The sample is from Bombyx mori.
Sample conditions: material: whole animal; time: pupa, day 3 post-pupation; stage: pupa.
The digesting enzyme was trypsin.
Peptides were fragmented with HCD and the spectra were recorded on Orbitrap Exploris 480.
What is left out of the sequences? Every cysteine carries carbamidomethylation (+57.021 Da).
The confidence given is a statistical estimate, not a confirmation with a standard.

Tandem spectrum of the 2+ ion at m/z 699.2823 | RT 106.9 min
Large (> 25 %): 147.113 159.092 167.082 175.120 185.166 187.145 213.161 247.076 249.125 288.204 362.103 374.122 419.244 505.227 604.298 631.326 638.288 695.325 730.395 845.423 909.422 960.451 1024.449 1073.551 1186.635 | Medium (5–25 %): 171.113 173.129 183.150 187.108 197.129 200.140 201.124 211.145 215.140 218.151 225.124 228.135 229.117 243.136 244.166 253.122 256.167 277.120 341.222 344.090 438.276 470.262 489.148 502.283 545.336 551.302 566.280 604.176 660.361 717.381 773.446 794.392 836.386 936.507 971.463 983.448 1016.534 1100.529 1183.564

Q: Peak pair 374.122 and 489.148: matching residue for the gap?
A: The gap comes to 115.026. The residue that fits is aspartate (D), residue mass 115.027.

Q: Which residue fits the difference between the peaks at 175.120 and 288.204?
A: The two peaks differ by 113.084; this matches leucine or isoleucine (L/I), residue mass 113.084.

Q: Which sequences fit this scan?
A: (pyro)-QMMDDVEM(ox)MIR
Est. probability: 0.90
Not ruled out: (pyro)-QMMDDVEMM(ox)IR [0.05]
Same sequence; the site is what is uncertain.

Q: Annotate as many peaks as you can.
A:
- y1, 175.120
- y5-CH4SO, 631.326
- y5, 695.325
- int. MDD, 362.103
- y7-CH4SO, 845.423
- y8-CH4SO, 960.451
- y6-CH4SO, 730.395
- b3, 374.122
- y3, 419.244
- y8, 1024.449
- y7, 909.422
- y2, 288.204
- y4-CH4SO, 502.283
- y6, 794.392
- b5, 604.176
- y4, 566.280
- b4, 489.148
Further peaks fit a co-eluting peptide: LVLGGLEIVGDDAK (2+, m/z 699.90): y1 147.113, b2 213.161, y2 218.151, y5 505.227, y6 604.298, y7 717.381, y10 1016.534, y11 1073.551, y12 1186.635